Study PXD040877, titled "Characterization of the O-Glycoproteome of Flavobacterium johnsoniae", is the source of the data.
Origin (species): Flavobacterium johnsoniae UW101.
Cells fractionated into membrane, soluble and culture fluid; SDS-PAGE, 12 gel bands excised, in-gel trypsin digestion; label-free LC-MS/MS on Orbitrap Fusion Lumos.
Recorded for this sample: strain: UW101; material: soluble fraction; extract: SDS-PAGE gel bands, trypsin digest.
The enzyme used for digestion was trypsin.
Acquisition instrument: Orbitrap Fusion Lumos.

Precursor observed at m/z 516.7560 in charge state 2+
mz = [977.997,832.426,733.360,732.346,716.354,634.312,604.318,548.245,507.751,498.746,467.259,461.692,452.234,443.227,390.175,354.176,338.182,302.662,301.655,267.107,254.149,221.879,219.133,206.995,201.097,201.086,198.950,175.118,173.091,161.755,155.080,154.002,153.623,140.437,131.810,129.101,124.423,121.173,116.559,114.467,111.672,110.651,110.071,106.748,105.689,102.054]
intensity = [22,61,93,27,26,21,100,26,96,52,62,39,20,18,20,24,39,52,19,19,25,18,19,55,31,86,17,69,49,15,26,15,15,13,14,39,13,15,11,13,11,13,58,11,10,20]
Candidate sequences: unidentified
Measured neutral mass: 1031.497 Da